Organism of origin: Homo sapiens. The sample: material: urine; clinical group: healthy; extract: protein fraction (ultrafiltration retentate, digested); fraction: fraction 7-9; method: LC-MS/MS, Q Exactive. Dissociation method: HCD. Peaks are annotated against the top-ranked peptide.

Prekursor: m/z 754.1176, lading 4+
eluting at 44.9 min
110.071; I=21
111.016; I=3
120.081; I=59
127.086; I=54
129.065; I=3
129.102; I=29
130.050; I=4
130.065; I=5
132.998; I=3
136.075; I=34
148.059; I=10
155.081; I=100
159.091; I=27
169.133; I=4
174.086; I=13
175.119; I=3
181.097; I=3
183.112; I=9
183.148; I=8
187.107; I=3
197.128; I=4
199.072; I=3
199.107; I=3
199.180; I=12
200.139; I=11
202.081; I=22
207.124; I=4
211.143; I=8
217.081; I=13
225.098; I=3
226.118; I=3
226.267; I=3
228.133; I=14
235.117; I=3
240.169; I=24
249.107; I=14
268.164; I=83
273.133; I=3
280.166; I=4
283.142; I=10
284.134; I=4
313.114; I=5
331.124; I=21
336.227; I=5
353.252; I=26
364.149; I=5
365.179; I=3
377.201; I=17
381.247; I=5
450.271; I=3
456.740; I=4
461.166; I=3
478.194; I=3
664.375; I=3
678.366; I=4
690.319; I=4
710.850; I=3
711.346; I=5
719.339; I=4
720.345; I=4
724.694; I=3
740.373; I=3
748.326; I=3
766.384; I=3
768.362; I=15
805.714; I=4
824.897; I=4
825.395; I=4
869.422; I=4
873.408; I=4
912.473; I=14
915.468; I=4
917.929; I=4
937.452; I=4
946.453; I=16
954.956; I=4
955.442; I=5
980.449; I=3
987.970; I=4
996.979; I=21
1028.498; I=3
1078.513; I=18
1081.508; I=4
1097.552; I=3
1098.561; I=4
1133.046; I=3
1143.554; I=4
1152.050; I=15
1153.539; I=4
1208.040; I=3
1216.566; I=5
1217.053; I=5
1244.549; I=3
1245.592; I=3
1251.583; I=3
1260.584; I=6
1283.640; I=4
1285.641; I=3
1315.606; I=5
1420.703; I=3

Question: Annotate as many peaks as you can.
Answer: 148.059 y(1), 249.107 y(2), 377.201 y(3), 678.366 y(6), 912.473 y(8), 456.740 y(8) 2+, 1097.552 y(10), 1283.640 y(11), 1420.703 y(12), 710.850 y(12) 2+, 768.362 y(13) 2+, 824.897 y(14) 2+, 946.453 y(16) 2+, 996.979 y(17) 2+, 1078.513 y(18) 2+, 719.339 y(18) 3+, 1152.050 y(19) 2+, 1216.566 y(20) 2+, 155.081 b(2), 268.164 b(3), 381.247 b(4), 130.050 y(1)-H2O, 937.452 y(16)-H2O 2+, 987.970 y(17)-H2O 2+, 1208.040 y(20)-NH3 2+, 127.086 a(2), 240.169 a(3), 353.252 a(4), 174.086 int. NS-CO, 183.148 int. PL-CO, 199.072 int. SE-H2O, 200.139 int. IN-CO, 202.081 int. NS, 207.124 int. PH-CO, 211.143 int. PL, 217.081 int. SE, 225.098 int. HS, 226.118 int. QP, 228.133 int. IN, 235.117 int. PH, 313.114 int. NSE-H2O, 331.124 int. NSE, 364.149 int. SEF, 478.194 int. NSEF, 664.375 int. PHSTIK, 110.071 H immonium, 120.081 F immonium, 136.075 Y immonium, 159.091 W immonium, 711.346 y(12) 2+ M+1, 825.395 y(14) 2+ M+1, 1098.561 y(10) M+1

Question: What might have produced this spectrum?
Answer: GPLINSEFYTGWLDHWGQPHSTIKTE, firm